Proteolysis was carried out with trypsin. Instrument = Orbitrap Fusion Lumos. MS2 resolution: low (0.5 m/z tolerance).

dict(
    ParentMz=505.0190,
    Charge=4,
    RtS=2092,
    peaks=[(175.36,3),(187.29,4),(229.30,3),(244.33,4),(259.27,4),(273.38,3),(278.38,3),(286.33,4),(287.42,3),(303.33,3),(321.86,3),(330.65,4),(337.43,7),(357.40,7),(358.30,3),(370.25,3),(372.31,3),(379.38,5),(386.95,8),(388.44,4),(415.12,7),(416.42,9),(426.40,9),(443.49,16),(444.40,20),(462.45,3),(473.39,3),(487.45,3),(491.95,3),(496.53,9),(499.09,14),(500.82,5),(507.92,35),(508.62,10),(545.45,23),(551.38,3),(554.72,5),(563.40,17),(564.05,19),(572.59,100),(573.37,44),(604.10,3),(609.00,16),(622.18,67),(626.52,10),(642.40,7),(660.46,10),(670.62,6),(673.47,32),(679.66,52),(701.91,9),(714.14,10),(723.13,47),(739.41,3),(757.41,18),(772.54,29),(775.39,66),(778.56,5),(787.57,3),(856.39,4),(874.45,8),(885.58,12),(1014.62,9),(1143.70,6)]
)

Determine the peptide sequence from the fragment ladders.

The 4+ precursor ion, m/z 505.0190, has neutral mass 2016.047 Da.

y ladder (C-terminus first), start = water + proton (19.018):
y2 303.33: +284.31 = perhaps F + H, or H + M(+15.99), or K/Q + R (order unknown)
y3 416.42: +113.09 = L/I
y4 545.45: +129.03 = E
y5 673.47: +128.02 = K/Q
y6 772.54: +99.07 = V
y7 885.58: +113.04 = L/I
y8 1014.62: +129.04 = E
y9 1143.70: +129.08 = E
The last y ion falls 873.35 short of MH+, which corresponds to a gap of unknown composition

b series from the N-terminal end, starting value H+ (1.007):
b2 244.33: +243.32 = perhaps D + K/Q, or E + N, or G + W, or R + S (order unknown)
b3 357.40: +113.07 = L/I
b4 444.40: +87.00 = S
b6 660.46: +216.06 = perhaps D + T, or E + S (order unknown)
b7 775.39: +114.93 = D
b8 874.45: +99.06 = V

Sequence with mass gaps: (243.32 Da)LS(216.06 Da)DVEELV(K/Q)EL(284.31 Da). Leu and Ile weigh the same, so both are written L.

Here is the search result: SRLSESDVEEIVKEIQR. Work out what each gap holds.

- SR: calculated 243.133, observed 243.32
- ES: calculated 216.075, observed 216.06
- QR: calculated 284.160, observed 284.31
The peptide's calculated mass is 2016.049 Da.

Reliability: 99%
Labelled peaks: 572.59 [y9^2+], 622.18 [y10^2+], 775.39 [b7], 679.66 [y11^2+], 723.13 [y12^2+], 507.92 [y8^2+], 673.47 [y5], 772.54 [y6], 545.45 [y4], 444.40 [b4], 757.41 [b7-H2O], 563.40 [y9-H2O^2+], 443.49 [y7^2+], 499.09 [y8-H2O^2+], 885.58 [y7], 660.46 [b6], 714.14 [y12-H2O^2+], 1014.62 [y8], 416.42 [y3], 426.40 [b4-H2O], 874.45 [b8], 386.95 [y6^2+], 357.40 [b3], 642.40 [b6-H2O], 337.43 [y5^2+], 1143.70 [y9], 778.56 [y13-H2O^2+], 244.33 [b2], 388.44 [b7^2+], 273.38 [y4^2+], 787.57 [y13^2+], 303.33 [y2]